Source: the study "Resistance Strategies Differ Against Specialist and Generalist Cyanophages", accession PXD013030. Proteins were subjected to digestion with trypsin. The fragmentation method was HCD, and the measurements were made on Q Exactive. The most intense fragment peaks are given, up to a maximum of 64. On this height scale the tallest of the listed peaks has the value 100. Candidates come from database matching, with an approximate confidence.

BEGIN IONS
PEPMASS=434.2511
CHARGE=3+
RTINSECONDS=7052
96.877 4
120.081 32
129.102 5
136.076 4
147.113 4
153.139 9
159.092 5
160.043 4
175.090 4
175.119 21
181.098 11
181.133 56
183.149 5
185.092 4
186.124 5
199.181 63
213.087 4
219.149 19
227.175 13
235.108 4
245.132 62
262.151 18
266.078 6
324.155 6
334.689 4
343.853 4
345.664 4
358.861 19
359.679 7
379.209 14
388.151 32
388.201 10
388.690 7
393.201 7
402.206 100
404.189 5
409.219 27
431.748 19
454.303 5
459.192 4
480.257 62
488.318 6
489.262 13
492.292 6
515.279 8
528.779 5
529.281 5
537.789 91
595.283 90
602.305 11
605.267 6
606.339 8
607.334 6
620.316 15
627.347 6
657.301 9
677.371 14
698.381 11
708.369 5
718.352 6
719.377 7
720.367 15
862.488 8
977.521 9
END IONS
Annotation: 120.081 F immonium, 175.119 y1, 199.181 a2, 227.175 b2, 358.861 y9(3+), 379.209 y3, 431.748 y7(2+), 480.257 y8-H2O(2+), 489.262 y8(2+), 492.292 y4, 528.779 y9-H2O(2+), 529.281 y9-H2O(2+) iso1, 537.789 y9(2+), 606.339 y5, 677.371 y6, 862.488 y7, 977.521 y8
Proposed peptide: LIPDK[+57.0215]ANLGFR, 0.90
PTMs: carbamidomethylation on K5 | Molecular formula: C59H97N17O16 | Monoisotopic mass: 1299.7299 Da | Mass error: +1.2 ppm | Explained intensity: 38% | Precursor neutral mass: 1299.731 Da